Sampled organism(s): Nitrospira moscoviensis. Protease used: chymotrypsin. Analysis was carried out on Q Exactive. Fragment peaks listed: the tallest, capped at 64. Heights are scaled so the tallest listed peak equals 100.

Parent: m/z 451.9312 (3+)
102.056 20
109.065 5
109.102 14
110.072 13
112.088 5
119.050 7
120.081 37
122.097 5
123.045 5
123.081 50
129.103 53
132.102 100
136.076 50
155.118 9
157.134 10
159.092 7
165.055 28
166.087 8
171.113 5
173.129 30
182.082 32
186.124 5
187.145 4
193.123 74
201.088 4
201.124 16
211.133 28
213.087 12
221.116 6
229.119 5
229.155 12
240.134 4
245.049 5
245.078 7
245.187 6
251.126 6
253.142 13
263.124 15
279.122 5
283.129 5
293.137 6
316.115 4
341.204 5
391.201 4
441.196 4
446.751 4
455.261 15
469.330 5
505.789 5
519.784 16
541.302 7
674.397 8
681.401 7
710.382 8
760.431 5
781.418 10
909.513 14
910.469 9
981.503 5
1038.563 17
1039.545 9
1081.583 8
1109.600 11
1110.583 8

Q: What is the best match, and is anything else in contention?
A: {"KALRPDIDEALL": 0.99}

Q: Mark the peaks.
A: y1 at 132.102, y2 at 245.187, b4 at 469.330, b6 at 681.401, b6²⁺ at 341.204, b8 at 909.513, b8²⁺ at 455.261, b9 at 1038.563, b9²⁺ at 519.784, b10 at 1109.600, b8-NH3²⁺ at 446.751, internal DEA at 316.115, internal PDID at 441.196, imm. E at 102.056, imm. R-NH3 at 112.088

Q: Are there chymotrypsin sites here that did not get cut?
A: Missed after L3 and L11; count 2.

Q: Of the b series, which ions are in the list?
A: b4, b6, b8, b9 and b10.